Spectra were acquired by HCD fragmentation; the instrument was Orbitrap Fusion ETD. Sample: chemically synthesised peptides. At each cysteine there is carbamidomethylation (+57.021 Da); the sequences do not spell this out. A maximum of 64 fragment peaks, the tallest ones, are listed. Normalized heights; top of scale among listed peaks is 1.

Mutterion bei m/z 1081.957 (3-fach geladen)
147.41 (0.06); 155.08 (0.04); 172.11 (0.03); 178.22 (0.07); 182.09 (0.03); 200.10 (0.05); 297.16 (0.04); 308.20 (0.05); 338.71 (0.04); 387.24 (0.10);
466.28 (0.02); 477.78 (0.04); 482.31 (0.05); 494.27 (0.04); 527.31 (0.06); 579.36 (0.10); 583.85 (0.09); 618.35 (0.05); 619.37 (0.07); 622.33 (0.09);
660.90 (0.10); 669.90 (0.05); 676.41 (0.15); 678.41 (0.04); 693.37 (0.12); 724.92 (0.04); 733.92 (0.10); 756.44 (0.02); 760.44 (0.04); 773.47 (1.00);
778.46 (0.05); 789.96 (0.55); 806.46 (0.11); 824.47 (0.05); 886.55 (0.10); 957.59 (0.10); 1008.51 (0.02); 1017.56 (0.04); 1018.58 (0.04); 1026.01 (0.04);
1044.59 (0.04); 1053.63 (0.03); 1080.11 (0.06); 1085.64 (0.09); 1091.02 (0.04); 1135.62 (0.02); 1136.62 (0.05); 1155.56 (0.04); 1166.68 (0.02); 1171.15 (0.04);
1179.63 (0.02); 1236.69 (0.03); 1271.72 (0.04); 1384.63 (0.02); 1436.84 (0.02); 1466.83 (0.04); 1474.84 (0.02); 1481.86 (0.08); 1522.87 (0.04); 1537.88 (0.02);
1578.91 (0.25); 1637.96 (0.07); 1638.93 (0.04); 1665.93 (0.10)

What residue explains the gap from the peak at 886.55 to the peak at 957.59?
Delta = 71.04; match: alanine (A) (residue mass 71.04).

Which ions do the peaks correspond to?
482.31 (y4), 579.36 (y5), 676.41 (y6), 338.71 (y6^2+), 773.47 (y7), 387.24 (y7^2+), 886.55 (y8), 957.59 (y9), 1085.64 (y10), 1271.72 (y11), 1481.86 (y13), 1578.91 (y14), 789.96 (y14^2+), 1522.87 (y28^2+), 200.10 (b2), 297.16 (b3), 760.44 (b7), 1436.84 (b14), 1537.88 (b15), 1665.93 (b16), 1080.11 (b20^2+), 1179.63 (b22^2+), 756.44 (y7-17), 182.09 (b2-18), 1135.62 (b11-18), 1136.62 (b11-17), 618.35 (b12-17^2+), 824.47 (b16-18^2+), 1171.15 (b22-17^2+), 172.11 (a2), 1637.96 (a16), 308.20 (int(PPI)), 494.27 (int(PPLW)), 622.33 (int(PPLWQ)), 693.37 (int(PPLWQA))

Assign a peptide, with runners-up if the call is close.
QAPPPIRPAPQVLATQPPLWQALPPPPPLR (prob. 0.99)